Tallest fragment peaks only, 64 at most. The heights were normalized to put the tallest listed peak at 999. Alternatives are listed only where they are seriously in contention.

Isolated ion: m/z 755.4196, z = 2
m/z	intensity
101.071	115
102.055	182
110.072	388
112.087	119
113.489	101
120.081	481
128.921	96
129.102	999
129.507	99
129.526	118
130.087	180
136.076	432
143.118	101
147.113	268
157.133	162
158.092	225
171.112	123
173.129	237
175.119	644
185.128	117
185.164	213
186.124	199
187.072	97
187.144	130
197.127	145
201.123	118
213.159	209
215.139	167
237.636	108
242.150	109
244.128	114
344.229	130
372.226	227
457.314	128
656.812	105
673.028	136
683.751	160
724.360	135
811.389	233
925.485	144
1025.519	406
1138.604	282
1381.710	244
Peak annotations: 175.119 -> y1 +R; 724.360 -> y6; 811.389 -> y7 +S; 1025.519 -> y9 +TL; 1138.604 -> y10 +L; 1381.710 -> y13 +GSV; 186.124 -> b2 +KG; 372.226 -> b4 +SV; 158.092 -> y1-NH3; 344.229 -> a4; 244.128 -> internal GSV; 102.055 -> immonium E; 112.087 -> immonium R-NH3; 136.076 -> immonium Y
Candidate: KGSVLTLSYLGSER
P(correct): 0.99
Other candidates: none
Modified residues: none; Chemical formula: C66H112N18O22; Calculated mass: 1508.8199 Da; Mass error: +3.2 ppm; Intensity explained: 39%; Backbone bonds with an ion: 7 of 13; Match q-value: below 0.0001; Protein: Enoyl-[acyl-carrier-protein] reductase [NADH] (fabI, A0ABR4RI26); Location: 139-152; Taxon: Bordetella bronchiseptica; Precursor neutral mass: 1508.825 Da; Order not shown by the fragments: S3-V4, T6-L7, Y9-E13

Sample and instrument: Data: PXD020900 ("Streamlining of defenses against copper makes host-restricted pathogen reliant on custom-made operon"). The sample comes from Bordetella bronchiseptica. French press lysis; ultracentrifugation into soluble and insoluble fractions; short SDS-PAGE stacking, one gel slice per sample, in-gel trypsin digestion; nanoLC C18 500 mm, 170 min gradient; Q Exactive HCD top-15 DDA. Experimental condition: material: cells; medium: Stainer-Scholte medium. Proteolysis was carried out with trypsin. Spectra from Q Exactive.